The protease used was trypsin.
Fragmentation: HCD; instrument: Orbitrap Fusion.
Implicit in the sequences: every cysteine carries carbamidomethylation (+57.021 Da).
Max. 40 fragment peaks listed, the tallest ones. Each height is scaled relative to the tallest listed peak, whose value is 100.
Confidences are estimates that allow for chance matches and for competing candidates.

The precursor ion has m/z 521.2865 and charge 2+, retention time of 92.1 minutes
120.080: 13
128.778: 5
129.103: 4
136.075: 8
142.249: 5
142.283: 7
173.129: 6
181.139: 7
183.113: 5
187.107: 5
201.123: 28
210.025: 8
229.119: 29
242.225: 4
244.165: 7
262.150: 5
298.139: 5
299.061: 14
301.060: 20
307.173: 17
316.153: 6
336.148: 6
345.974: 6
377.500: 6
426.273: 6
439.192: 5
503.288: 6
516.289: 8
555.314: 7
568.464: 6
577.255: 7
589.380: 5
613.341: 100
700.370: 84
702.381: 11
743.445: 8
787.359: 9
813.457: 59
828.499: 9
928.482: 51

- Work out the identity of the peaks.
  imm. F at 120.080; y_1+ at 181.139; a_2+ at 201.123; b_2+ at 229.119; internal DIS-H2O at 298.139; y_5++ at 307.173; internal DIS at 316.153; y_4+ at 516.289; y_5+ at 613.341; y_6+ at 700.370; y_7+ at 813.457; y_8+ at 928.482

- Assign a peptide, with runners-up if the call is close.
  {"IDISPSTFR(+6.02)": 0.99}

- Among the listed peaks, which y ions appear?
  y1, y4, y5, y6, y7 and y8.

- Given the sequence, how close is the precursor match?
  The expected m/z is 521.2872, making the error -1.3 ppm.

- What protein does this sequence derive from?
  Thyroid hormone receptor-associated protein 3 (THRAP3, Q9Y2W1), residues 679 to 687.

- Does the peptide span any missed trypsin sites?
  Zero.